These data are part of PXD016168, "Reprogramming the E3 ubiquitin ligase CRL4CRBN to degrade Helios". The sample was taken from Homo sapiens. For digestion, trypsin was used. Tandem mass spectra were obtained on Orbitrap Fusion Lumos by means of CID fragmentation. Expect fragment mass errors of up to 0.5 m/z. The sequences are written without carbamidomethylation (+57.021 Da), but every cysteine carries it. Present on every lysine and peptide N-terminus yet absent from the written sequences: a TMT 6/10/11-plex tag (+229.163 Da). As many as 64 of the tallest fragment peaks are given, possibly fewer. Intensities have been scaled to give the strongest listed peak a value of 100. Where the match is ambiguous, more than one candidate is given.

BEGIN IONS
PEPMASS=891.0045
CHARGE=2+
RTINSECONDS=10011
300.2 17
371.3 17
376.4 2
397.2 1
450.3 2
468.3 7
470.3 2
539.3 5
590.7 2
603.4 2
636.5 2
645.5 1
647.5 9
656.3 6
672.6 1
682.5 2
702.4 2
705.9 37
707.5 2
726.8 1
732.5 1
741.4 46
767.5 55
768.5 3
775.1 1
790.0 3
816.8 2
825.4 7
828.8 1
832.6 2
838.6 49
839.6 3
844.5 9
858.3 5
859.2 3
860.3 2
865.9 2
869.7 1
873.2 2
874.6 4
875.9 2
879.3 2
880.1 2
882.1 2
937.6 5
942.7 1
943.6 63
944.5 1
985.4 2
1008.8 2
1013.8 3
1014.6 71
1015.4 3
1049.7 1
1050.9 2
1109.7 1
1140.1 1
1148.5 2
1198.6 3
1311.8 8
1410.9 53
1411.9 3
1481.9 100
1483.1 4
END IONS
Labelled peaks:
300.2,y3
371.3,y4
767.5,y8
838.6,y9
937.6,y10
844.5,b6
943.6,b7
1014.6,b8
1198.6,b10
1311.8,b11
1410.9,b12
1481.9,b13
768.5,y8 M+1
839.6,y9 M+1
944.5,b7 M+1
1411.9,b12 M+1
Interpretation: QGQETAVAPSLVAPAL (firm, 99%)
Modifications: only the fixed ones | Monoisotopic mass: 1779.9934 Da | Intensity explained: 70% | Bond coverage: 7 of 15 | Stretches of unproven order: Q1-A6, P9-S10, P14-L16